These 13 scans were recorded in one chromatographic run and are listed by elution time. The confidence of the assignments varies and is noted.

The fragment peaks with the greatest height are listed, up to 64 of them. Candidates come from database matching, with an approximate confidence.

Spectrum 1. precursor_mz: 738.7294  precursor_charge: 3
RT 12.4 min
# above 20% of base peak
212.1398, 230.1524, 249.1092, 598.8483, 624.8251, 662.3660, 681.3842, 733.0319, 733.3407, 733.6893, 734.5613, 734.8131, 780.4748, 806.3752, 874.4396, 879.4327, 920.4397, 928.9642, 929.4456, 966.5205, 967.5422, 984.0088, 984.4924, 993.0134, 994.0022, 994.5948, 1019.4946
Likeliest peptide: TKKVSHVADTKVNTKAQETE - 99%
Source protein: Melanoma-associated antigen D2 (MAGED2, Q9UNF1)
Observed mass: 2213.166 Da
Peak assignments:
249.1092: y2
806.3752: y7
920.4397: y8
1019.4946: y9
624.8251: y11^2
879.4327: y16^2
928.9642: y17^2
993.0134: y18^2
230.1524: b2
681.3842: b6
780.4748: b7
966.5205: b9
984.0088: y18-H2O^2
984.4924: y18-NH3^2
212.1398: b2-H2O
733.0319: parent-NH3^3

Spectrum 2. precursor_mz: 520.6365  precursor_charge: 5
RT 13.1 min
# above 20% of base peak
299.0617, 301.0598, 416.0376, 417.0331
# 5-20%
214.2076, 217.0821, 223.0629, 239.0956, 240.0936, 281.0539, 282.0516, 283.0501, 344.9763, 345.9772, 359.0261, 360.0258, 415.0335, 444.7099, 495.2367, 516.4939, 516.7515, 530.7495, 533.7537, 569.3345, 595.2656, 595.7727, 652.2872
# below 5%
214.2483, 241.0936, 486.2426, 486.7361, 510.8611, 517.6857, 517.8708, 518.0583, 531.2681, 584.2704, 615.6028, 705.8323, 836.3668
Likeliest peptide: SRRMQNDTAENETTEKEEKSES - 90%
Source protein: Caldesmon (CALD1, Q05682)
Observed mass: 2598.146 Da
Peak assignments:
836.3668: y7
533.7537: y9^2
584.2704: y10^2
705.8323: y12^2
531.2681: b4
444.7099: b7^2
495.2367: b8^2
530.7495: b9^2
595.2656: b10^2
652.2872: b11^2
217.0821: y2-H2O
486.2426: b8-H2O^2
486.7361: b8-NH3^2
595.7727: b10^2+i

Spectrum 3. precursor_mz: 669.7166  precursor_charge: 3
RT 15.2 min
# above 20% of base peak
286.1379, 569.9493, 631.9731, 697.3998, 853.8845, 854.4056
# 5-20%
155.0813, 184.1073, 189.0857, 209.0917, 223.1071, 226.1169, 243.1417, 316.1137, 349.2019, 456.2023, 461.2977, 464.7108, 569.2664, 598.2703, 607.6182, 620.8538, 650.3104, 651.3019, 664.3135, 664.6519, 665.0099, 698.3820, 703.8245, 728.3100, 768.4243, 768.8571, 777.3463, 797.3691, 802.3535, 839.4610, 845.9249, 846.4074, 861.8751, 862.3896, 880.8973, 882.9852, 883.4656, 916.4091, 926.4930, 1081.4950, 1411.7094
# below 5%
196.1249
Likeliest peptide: NKPKKPLTSSSAAPQRPIS - 90%
Source protein: Microtubule-associated protein RP/EB family member 1 (MAPRE1, Q15691)
Observed mass: 2006.128 Da
Peak assignments:
697.3998: y6
349.2019: y6^2
768.4243: y7
839.4610: y8
926.4930: y9
1411.7094: y14
882.9852: y17^2
243.1417: b2
226.1169: b2-NH3

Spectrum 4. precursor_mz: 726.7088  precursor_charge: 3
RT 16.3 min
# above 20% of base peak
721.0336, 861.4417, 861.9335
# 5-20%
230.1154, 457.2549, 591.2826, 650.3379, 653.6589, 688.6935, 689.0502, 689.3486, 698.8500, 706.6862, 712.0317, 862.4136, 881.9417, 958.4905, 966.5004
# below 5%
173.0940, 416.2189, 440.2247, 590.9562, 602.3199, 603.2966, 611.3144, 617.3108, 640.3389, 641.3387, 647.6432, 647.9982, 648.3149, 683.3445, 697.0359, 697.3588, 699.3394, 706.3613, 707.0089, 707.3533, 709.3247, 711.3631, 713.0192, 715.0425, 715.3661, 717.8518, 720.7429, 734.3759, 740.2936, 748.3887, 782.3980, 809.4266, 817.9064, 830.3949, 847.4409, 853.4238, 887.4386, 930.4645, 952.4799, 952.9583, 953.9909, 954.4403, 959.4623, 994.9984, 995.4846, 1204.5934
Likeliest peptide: TASRGASQAGAPQGRVPEARPN - 99%
Source protein: Gelsolin (GSN, P06396)
Observed mass: 2177.105 Da
Peak assignments:
230.1154: y2
457.2549: y4
683.3445: y6
782.3980: y7
817.9064: y16^2
853.4238: y17^2
881.9417: y18^2
640.3389: y19^3
173.0940: b2
416.2189: b4
830.3949: b9
887.4386: b10
958.4905: b11
698.8500: b15^2
748.3887: b16^2
861.4417: b18^2
440.2247: y4-NH3
602.3199: y11-NH3^2
809.4266: y16-NH3^2
994.9984: y20-NH3^2
966.5004: b20-NH3^2
930.4645: a11
721.0336: parent-NH3^3
861.9335: b18^2+i
995.4846: y20-NH3^2+i

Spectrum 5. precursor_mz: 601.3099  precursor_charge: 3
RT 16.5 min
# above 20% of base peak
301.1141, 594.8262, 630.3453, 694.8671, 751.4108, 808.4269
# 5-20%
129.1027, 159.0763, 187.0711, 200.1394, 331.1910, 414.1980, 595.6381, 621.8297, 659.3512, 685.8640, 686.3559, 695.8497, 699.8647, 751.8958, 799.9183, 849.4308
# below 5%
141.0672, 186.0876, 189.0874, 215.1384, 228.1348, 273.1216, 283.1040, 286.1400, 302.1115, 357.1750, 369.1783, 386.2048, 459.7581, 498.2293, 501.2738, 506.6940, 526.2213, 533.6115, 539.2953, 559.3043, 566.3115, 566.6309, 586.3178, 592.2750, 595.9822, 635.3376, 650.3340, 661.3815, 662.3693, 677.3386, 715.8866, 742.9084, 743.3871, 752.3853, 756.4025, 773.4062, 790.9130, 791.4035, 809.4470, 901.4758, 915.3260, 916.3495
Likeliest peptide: DANLEAGNVKETRASRA - 99%
Source protein: Fibrillin-1 (FBN1, P35555)
Observed mass: 1800.908 Da
Peak assignments:
661.3815: y6
331.1910: y6^2
459.7581: y8^2
566.3115: y10^2
594.8262: y11^2
630.3453: y12^2
694.8671: y13^2
751.4108: y14^2
501.2738: y14^3
808.4269: y15^2
539.2953: y15^3
187.0711: b2
301.1141: b3
414.1980: b4
901.4758: y8-NH3
586.3178: y11-NH3^2
621.8297: y12-NH3^2
685.8640: y13-H2O^2
686.3559: y13-NH3^2
799.9183: y15-NH3^2
283.1040: b3-H2O
526.2213: b5-NH3
159.0763: a2
273.1216: a3
386.2048: a4
595.6381: parent-NH3^3
186.0876: internal-AN
200.1394: internal-NL-CO
228.1348: internal-NL
357.1750: internal-NLE
595.9822: parent-NH3^3+i

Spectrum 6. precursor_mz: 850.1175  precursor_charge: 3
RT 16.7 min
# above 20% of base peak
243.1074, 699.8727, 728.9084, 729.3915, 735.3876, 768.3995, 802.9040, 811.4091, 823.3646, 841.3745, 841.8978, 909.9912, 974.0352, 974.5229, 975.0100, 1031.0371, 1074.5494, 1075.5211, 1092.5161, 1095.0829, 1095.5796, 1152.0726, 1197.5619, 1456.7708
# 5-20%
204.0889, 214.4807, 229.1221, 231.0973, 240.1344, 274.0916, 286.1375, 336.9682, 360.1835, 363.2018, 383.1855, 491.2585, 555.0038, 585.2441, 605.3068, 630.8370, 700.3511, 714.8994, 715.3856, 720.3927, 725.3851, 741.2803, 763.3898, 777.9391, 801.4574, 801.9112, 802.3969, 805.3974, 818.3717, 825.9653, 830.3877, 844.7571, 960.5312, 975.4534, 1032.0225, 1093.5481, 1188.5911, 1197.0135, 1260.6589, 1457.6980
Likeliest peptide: EKPRVQEKQHPVPPPAQNQNQV - 90%
Source protein: Zyxin (ZYX, Q15942)
Observed mass: 2547.331 Da
Peak assignments:
360.1835: y3
1092.5161: y10
1260.6589: b10
630.8370: b10^2
1456.7708: b12
728.9084: b12^2
825.9653: b14^2
909.9912: b16^2
974.0352: b17^2
1031.0371: b18^2
1095.0829: b19^2
1152.0726: b20^2
229.1221: y2-NH3
585.2441: y5-NH3
1075.5211: y10-NH3
240.1344: b2-H2O
720.3927: b6-H2O
768.3995: b13-H2O^2
363.2018: internal-PPPA
491.2585: internal-PPPAQ
974.5229: b17^2+i
975.0100: b17^2+2i
1095.5796: b19^2+i

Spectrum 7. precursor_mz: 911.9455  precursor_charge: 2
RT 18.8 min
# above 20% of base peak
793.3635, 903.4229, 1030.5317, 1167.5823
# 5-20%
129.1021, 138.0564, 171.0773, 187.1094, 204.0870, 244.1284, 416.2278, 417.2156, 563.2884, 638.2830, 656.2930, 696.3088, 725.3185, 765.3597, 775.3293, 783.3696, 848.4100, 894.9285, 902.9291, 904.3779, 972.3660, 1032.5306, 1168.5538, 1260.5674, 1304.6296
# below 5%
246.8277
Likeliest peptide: KESSSHHPGIAEFPSRG - 90%
Source protein: Fibrinogen alpha chain (FGA, P02671)
Observed mass: 1821.876 Da
Peak assignments:
416.2278: y4
563.2884: y5
1030.5317: y10
1167.5823: y11
1304.6296: y12
783.3696: y15^2
656.2930: b6
793.3635: b7
1260.5674: b12
638.2830: b6-H2O
775.3293: b7-H2O
765.3597: a7
902.9291: parent-H2O^2
903.4229: parent-NH3^2

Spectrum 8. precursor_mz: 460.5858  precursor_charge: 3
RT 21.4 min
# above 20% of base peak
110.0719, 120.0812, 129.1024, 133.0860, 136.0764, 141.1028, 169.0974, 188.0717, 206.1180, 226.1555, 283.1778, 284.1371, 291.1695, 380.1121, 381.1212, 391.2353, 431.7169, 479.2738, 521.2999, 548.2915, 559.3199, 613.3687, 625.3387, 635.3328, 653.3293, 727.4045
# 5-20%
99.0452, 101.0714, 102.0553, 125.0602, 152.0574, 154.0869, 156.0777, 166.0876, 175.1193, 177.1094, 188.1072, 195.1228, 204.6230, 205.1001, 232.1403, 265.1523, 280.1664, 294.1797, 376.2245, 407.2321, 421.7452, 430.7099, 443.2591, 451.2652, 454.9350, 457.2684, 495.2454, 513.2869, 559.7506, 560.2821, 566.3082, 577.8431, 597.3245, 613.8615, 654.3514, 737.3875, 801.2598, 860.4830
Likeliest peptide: RGPPASSPAPAPKF - 99%
Source protein: Zyxin (ZYX, Q15942)
Observed mass: 1378.736 Da
Peak assignments:
166.0876: y1
294.1797: y2
391.2353: y3
559.3199: y5
280.1664: y5^2
727.4045: y7
204.6230: b4^2
479.2738: b5
566.3082: b6
653.3293: b7
548.2915: b6-H2O
635.3328: b7-H2O
625.3387: a7
120.0812: immonium F

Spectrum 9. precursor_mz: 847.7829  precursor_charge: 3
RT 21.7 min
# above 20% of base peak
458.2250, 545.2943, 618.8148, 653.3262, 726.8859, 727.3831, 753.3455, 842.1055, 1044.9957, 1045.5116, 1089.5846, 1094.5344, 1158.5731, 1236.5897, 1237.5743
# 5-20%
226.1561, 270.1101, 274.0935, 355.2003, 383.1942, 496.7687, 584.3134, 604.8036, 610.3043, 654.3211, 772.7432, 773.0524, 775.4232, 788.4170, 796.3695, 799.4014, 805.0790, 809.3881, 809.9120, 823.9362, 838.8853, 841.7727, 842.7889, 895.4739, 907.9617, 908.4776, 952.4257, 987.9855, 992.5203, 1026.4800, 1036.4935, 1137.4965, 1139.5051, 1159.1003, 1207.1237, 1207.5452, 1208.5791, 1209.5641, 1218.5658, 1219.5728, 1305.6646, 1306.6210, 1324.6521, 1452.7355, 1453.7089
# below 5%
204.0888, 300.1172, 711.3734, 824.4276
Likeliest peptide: KPKVNPFRPGDSEPPPAPGAQRAQ - 90%
Source protein: Zyxin (ZYX, Q15942)
Observed mass: 2540.327 Da
Peak assignments:
727.3831: y7
895.4739: y9
992.5203: y10
496.7687: y10^2
1089.5846: y11
545.2943: y11^2
1305.6646: y13
653.3262: y13^2
987.9855: y19^2
1044.9957: y20^2
1094.5344: y21^2
1158.5731: y22^2
772.7432: y22^3
1207.1237: y23^2
805.0790: y23^3
226.1561: b2
1452.7355: b13
726.8859: b13^2
775.4232: b14^2
823.9362: b15^2
907.9617: b17^2
1036.4935: y20-NH3^2
841.7727: parent-H2O^3
842.1055: parent-NH3^3
270.1101: internal-PGD
824.4276: b15^2+i
908.4776: b17^2+i
1045.5116: y20^2+i

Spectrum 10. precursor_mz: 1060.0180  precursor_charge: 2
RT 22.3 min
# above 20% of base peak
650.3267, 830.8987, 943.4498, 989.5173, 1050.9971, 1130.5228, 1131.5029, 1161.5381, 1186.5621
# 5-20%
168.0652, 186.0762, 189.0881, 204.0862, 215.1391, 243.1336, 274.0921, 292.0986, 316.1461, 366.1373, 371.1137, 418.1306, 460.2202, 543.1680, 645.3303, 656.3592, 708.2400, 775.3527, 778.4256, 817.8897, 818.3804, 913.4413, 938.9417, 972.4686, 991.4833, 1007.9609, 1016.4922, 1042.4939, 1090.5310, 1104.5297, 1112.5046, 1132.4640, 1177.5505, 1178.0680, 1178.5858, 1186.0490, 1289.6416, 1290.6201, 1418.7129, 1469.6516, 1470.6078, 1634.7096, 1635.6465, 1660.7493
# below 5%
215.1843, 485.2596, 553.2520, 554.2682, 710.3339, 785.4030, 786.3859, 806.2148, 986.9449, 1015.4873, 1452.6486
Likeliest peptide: EILESEEKGDPNKPSGFRS - 99%
Source protein: PDZ and LIM domain protein 1 (PDLIM1, O00151)
Observed mass: 2118.021 Da
Peak assignments:
650.3267: y6
778.4256: y7
989.5173: y9
1104.5297: y10
1161.5381: y11
1289.6416: y12
645.3303: y12^2
1418.7129: y13
817.8897: y15^2
938.9417: y17^2
243.1336: b2
485.2596: b4
1015.4873: b9
1130.5228: b10
972.4686: y9-NH3
554.2682: b5-H2O
1112.5046: b10-H2O
1452.6486: b13-NH3
775.3527: b14-NH3^2
818.3804: b15-H2O^2
215.1391: a2
1050.9971: parent-H2O^2
1016.4922: b9+i

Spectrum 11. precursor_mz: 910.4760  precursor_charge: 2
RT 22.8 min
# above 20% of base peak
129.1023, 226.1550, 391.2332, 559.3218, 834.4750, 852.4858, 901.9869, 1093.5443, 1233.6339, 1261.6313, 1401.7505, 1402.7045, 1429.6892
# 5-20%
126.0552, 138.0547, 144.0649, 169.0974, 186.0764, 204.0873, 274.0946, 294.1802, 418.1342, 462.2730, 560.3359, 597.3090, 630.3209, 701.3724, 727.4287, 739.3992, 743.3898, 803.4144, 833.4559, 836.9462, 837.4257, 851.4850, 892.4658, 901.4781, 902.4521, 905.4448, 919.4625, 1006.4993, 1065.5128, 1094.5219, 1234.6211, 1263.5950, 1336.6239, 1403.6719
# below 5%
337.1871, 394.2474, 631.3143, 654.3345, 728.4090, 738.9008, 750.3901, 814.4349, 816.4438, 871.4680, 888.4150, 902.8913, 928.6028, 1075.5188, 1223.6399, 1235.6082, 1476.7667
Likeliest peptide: NTQPRGPPASSPAPAPKF - 99%
Source protein: Zyxin (ZYX, Q15942)
Observed mass: 1818.937 Da
Peak assignments:
294.1802: y2
391.2332: y3
462.2730: y4
559.3218: y5
727.4287: y7
814.4349: y8
901.4781: y9
1223.6399: y13
1476.7667: y15
738.9008: y15^2
597.3090: b5
654.3345: b6
919.4625: b9
1006.4993: b10
1093.5443: b11
1261.6313: b13
631.3143: b13^2
1429.6892: b15
902.4521: b9-NH3
1075.5188: b11-H2O
1233.6339: a13
901.9869: parent-NH3^2
337.1871: internal-PAPA
394.2474: internal-PAPK
739.3992: y15^2+i
1234.6211: a13+i
1235.6082: a13+2i

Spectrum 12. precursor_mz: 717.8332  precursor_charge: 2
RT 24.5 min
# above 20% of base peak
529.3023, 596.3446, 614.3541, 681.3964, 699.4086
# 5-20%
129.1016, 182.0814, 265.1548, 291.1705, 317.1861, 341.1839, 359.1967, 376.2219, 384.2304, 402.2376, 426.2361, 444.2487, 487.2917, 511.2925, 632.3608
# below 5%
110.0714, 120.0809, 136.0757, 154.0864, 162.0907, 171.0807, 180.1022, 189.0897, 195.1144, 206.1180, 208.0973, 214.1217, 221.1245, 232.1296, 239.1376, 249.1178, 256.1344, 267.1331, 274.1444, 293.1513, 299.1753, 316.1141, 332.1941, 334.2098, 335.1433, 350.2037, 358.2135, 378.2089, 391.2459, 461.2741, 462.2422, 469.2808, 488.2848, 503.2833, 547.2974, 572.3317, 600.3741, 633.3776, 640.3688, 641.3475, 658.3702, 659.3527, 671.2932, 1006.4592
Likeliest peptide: EGEIAEEAAEKATS - 60%
Observed mass: 1433.652 Da
Peak assignments:
1006.4592: y10
316.1141: b3
189.0897: y2-H2O
659.3527: y7-H2O

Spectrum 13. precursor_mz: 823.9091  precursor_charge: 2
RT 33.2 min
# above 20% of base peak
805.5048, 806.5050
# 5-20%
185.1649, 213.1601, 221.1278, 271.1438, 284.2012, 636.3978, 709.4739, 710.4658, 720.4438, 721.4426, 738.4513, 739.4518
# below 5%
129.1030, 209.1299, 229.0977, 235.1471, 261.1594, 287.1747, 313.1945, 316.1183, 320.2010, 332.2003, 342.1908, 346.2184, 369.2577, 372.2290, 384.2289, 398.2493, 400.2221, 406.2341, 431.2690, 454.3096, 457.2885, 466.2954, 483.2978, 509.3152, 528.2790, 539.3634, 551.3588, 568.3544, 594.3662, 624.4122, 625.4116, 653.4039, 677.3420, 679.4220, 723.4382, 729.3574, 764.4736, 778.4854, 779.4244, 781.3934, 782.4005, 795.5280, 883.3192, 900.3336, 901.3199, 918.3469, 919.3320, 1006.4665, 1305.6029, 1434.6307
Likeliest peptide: LVEGEIAEEAAEKATS - 90%
Source protein: Caveolae-associated protein 2 (CAVIN2, O95810)
Observed mass: 1645.804 Da
Peak assignments:
406.2341: y4
677.3420: y7
1006.4665: y10
1305.6029: y13
1434.6307: y14
213.1601: b2
342.1908: b3
528.2790: b5
185.1649: a2

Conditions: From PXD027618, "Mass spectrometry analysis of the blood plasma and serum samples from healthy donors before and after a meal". The specimen is from Homo sapiens. Sample conditions: material: blood serum; clinical group: healthy; extract: endogenous peptides (below 10 kDa ultrafiltrate, C18 desalted). The peptides were analyzed without enzymatic digestion. The mass spectrometer used for acquisition was Q Exactive HF.